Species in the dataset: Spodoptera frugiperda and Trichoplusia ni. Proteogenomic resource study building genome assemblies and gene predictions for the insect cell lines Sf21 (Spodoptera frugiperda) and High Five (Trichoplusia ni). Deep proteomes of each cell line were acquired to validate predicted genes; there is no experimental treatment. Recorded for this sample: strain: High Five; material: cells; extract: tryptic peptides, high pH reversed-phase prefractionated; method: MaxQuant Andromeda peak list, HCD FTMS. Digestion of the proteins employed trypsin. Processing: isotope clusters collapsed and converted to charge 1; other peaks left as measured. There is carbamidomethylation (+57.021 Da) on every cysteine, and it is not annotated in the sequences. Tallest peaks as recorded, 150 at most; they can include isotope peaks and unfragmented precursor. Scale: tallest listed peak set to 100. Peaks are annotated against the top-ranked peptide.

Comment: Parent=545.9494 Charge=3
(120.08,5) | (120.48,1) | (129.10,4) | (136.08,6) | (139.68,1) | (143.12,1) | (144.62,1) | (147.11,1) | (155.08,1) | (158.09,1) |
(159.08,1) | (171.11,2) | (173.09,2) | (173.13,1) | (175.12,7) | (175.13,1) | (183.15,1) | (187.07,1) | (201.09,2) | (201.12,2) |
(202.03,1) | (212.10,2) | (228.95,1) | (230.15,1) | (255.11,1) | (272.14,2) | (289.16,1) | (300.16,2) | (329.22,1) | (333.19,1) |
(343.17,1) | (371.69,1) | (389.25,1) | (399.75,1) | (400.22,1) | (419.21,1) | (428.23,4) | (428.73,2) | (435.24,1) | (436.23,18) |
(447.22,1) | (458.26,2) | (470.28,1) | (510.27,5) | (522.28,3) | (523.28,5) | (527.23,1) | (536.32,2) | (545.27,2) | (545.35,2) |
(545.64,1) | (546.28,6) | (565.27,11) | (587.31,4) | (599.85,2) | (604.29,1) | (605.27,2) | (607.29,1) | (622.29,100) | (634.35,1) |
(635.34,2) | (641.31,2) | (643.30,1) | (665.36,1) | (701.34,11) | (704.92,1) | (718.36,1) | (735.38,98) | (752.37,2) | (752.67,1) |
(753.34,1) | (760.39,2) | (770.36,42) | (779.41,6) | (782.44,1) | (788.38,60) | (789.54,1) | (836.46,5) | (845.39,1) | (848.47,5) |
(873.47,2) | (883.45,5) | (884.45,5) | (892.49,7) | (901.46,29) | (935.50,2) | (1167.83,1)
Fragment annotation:
* 120.08 = F immonium
* 143.12 = int(LG-CO)
* 158.09 = y1-NH3
* 159.08 = int(GE-CO)
* 171.11 = int(LG)
* 173.13 = int(TV-CO)
* 175.12 = y1
* 187.07 = int(GE)
* 201.12 = int(TV)
* 230.15 = b2
* 272.14 = y2-NH3
* 289.16 = y2
* 300.16 = int(LGE)
* 329.22 = b3
* 419.21 = y3-NH3
* 436.23 = y3
* 447.22 = int(LGEF)
* 458.26 = b4
* 565.27 = y4
* 587.31 = b5
* 604.29 = y5-H2O
* 605.27 = y5-NH3
* 622.29 = y5
* 701.34 = b6
* 718.36 = y6-NH3
* 735.38 = y6
* 760.39 = a7
* 770.36 = b7-H2O
* 788.38 = b7
* 848.47 = y7
* 873.47 = a8
* 883.45 = b8-H2O
* 884.45 = b8-NH3
* 901.46 = b8
* 935.50 = y8
Proposed peptide: KTVEENSILGEFNR
Reliability: almost certain, 99%
Molecular formula: C70H114N20O25
Monoisotopic mass: 1634.8264 Da
Share of listed intensity explained: 80%
Cleavages seen: 12 of 13
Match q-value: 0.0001
Measured neutral mass: 1634.826 Da